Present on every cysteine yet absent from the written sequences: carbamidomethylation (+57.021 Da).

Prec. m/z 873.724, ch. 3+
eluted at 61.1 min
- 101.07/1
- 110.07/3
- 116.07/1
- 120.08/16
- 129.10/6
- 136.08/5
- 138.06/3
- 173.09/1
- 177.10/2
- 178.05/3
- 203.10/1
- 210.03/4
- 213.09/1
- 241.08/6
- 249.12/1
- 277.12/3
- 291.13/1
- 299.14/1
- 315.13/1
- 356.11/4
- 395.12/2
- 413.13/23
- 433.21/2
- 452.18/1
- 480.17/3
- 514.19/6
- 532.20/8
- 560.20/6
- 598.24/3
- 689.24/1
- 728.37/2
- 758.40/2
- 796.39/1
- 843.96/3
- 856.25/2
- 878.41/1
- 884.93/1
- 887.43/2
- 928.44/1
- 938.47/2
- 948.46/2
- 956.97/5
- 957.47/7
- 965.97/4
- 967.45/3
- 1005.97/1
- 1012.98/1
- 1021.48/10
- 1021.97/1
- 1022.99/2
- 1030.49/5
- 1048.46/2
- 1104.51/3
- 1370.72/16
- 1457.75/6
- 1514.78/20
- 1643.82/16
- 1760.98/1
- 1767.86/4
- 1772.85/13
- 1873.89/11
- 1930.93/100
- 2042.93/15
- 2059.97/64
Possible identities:
#1 (pyro)-QEDGFEGTEEGSPREFIYLNRY	high, 99%
Chemical formula: C116H163N29O41 | Explained intensity: 83% | Backbone bonds with an ion: 12 of 21 | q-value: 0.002 | Protein's organism: Homo sapiens | Measured neutral mass: 2618.150 Da | Order not shown by the fragments: Q1-E2, P13-I17, Y18-Y22
Matched peaks:
101.07 immonium Q
120.08 immonium F
136.08 immonium Y
213.09 a2+
241.08 b2+
249.12 internal FE-CO
277.12 internal FE
356.11 b3+
395.12 b4-H2O+
413.13 b4+
532.20 a5+
560.20 b5+
689.24 b6+
728.37 y5+
878.41 y14-NH3++
928.44 y15-H2O++
956.97 y16-H2O++
957.47 y16-NH3++
965.97 y16++
1021.48 y17-H2O++
1021.97 y17-NH3++
1030.49 y17++
1370.72 y10+
1457.75 y11+
1514.78 y12+
1643.82 y13+
1772.85 y14+
1873.89 y15+
1930.93 y16+
2042.93 y17-NH3+
2059.97 y17+

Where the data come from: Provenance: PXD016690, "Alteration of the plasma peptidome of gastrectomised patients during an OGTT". Sample species: Homo sapiens. Note that the peptides were measured with no protease digestion. Instrument for these spectra: Q Exactive.